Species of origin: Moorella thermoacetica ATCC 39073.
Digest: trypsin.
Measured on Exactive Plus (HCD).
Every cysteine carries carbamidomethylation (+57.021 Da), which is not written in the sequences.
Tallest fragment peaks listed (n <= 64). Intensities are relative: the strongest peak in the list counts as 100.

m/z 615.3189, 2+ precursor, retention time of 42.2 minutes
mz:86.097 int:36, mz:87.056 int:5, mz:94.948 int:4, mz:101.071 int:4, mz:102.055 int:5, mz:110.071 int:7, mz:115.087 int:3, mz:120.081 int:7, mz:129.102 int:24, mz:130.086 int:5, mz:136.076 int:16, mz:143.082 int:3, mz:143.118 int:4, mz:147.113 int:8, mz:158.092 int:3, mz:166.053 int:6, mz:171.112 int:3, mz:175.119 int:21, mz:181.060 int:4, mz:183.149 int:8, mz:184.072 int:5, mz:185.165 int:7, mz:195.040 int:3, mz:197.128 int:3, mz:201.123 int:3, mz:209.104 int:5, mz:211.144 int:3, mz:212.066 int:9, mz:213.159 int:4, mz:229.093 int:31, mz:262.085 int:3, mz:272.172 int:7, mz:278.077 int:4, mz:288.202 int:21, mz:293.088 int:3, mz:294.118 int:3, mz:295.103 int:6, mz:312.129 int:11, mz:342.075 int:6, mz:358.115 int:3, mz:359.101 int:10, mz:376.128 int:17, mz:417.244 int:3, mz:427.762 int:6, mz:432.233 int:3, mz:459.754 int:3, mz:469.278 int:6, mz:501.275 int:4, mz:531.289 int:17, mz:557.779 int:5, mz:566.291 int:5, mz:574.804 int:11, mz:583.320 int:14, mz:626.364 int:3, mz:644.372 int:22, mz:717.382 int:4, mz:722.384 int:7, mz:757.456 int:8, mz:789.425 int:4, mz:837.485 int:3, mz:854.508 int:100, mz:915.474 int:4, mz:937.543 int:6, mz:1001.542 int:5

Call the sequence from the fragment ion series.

Precursor m/z = 615.3189, charge = 2+, neutral mass = 1228.623 Da.

Take water plus a proton (19.018) as the start and read the y series from the C-terminus:
y1 175.119: +156.101 = R
y2 288.202: +113.083 = L/I
y3 417.244: +129.042 = E
y4 531.289: +114.045 = N
y5 644.372: +113.083 = L/I
y6 757.456: +113.084 = L/I
y7 854.508: +97.052 = P
y8 1001.542: +147.034 = M(+15.99)
From the final y ion to the full peptide (MH+): 228.09 = a gap, perhaps M + P, or N + N

Here is the b series, read from the N-terminus and starting from a proton (1.007):
b2 229.093: +228.086 = a gap, perhaps M + P, or N + N
b3 376.128: +147.035 = M(+15.99)

These singly charged ions give only part of the sequence: [228.086]M[Oxidation]PLLNELR. Any L could be I.

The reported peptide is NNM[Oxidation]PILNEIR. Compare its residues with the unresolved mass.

The gap of 228.086 is NN, calculated 228.086.
Its calculated mass is 1228.623 Da, and the precursor gives 1228.623.

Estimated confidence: 0.99
Matched peaks:
854.508: y7
86.097: imm. L/I
229.093: b2
644.372: y5
288.202: y2
175.119: y1
376.128: b3
531.289: y4
583.320: p-64(2+)
312.129: b3-64
359.101: b3-17
212.066: b2-17
757.456: y6
183.149: internal-PI-28
427.762: y7(2+)
469.278: y8-64(2+)
937.543: y8-64
1001.542: y8
87.056: a1
102.055: imm. E
501.275: y8(2+)
262.085: internal-NM[Oxidation]
417.244: y3
211.144: internal-PI
158.092: y1-17
837.485: y7-17
626.364: y5-18
358.115: b3-18